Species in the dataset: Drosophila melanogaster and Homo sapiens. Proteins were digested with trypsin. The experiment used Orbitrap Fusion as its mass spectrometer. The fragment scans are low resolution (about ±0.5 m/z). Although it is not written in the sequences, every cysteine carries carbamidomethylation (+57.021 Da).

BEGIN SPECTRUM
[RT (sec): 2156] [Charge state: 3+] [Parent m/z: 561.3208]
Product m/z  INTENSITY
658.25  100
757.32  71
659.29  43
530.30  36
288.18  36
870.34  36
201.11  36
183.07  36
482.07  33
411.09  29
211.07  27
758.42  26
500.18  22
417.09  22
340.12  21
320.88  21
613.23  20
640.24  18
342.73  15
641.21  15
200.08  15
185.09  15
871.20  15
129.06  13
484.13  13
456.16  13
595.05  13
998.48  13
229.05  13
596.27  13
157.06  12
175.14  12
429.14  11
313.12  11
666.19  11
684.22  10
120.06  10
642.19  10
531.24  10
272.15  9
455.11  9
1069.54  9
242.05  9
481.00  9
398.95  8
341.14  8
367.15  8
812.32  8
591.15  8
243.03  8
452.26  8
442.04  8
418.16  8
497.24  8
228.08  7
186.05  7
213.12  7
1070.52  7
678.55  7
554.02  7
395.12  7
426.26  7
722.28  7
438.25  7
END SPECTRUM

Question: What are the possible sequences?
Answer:
#1 EVEAALAQLVQLELR (firm)

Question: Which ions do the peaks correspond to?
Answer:
y1-18: 157.06
y1: 175.14
a2: 201.11
b2-18: 211.07
b2: 229.05
y2: 288.18
b3-18: 340.12
b7^2: 342.73
b4-18: 411.09
y3: 417.09
y3 iso1: 418.16
b4: 429.14
b5-18: 482.07
b5: 500.18
y4: 530.30
y4 iso1: 531.24
b6: 613.23
y5-18: 640.24
y5: 658.25
y5 iso1: 659.29
b7: 684.22
y6: 757.32
y6 iso1: 758.42
b8: 812.32
y7: 870.34
y7 iso1: 871.20
y8: 998.48
y9: 1069.54
y9 iso1: 1070.52

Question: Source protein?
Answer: AaRS-interacting multifunctional protein 1 (AIMP1, A1Z7K8, Drosophila melanogaster), residues 79 to 93.

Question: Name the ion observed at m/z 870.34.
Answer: For m/z 870.34, the assignment is y7: the last 7 residues (LVQLELR), charge 1+.